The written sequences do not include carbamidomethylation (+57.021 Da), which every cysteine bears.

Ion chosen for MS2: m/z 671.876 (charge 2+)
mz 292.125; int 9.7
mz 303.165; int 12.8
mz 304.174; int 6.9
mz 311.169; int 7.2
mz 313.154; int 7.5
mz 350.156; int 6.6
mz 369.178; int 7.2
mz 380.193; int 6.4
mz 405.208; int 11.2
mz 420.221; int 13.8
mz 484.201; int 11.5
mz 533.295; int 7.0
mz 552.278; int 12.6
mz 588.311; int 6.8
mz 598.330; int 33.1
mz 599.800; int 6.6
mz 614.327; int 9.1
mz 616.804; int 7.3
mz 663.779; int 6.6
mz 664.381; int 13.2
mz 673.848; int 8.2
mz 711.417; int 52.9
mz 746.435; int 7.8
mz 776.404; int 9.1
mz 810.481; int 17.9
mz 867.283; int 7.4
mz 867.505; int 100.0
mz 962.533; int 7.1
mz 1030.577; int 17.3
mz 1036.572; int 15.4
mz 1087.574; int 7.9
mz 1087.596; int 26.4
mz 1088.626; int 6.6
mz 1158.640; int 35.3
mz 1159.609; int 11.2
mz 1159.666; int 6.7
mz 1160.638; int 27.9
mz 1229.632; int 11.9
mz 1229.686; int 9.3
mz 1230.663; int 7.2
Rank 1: LAAGYGVLFLYR
Chance of being right: 0.99
Share of listed intensity explained: 51% | Protein match: Phosphopantothenate--cysteine ligase (PPCS, Q9HAB8) | Organism: Homo sapiens | Measured neutral mass: 1341.737 Da
Peak assignments:
mz 292.125; int 9.7; ion unknown
mz 303.165; int 12.8; ion unknown
mz 304.174; int 6.9; ion unknown
mz 311.169; int 7.2; ion unknown
mz 313.154; int 7.5; ion unknown
mz 350.156; int 6.6; ion unknown
mz 369.178; int 7.2; ion unknown
mz 380.193; int 6.4; ion unknown
mz 405.208; int 11.2; ion unknown
mz 420.221; int 13.8; ion unknown
mz 484.201; int 11.5; ion unknown
mz 533.295; int 7.0; ion unknown
mz 552.278; int 12.6; ion unknown
mz 588.311; int 6.8; ion unknown
mz 598.330; int 33.1; ion y4
mz 599.800; int 6.6; ion unknown
mz 614.327; int 9.1; ion b7-H2O
mz 616.804; int 7.3; ion unknown
mz 663.779; int 6.6; ion unknown
mz 664.381; int 13.2; ion unknown
mz 673.848; int 8.2; ion unknown
mz 711.417; int 52.9; ion y5
mz 746.435; int 7.8; ion unknown
mz 776.404; int 9.1; ion unknown
mz 810.481; int 17.9; ion y6
mz 867.283; int 7.4; ion unknown
mz 867.505; int 100.0; ion y7
mz 962.533; int 7.1; ion unknown
mz 1030.577; int 17.3; ion y8
mz 1036.572; int 15.4; ion unknown
mz 1087.574; int 7.9; ion unknown
mz 1087.596; int 26.4; ion y9
mz 1088.626; int 6.6; ion unknown
mz 1158.640; int 35.3; ion y10
mz 1159.609; int 11.2; ion unknown
mz 1159.666; int 6.7; ion unknown
mz 1160.638; int 27.9; ion unknown
mz 1229.632; int 11.9; ion unknown
mz 1229.686; int 9.3; ion y11
mz 1230.663; int 7.2; ion unknown

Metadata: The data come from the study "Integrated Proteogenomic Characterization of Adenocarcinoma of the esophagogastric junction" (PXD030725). The analysed material came from Homo sapiens. Experimental condition: material: esophagogastric junction tissue. The proteins underwent trypsin digestion. MS used: autoflex.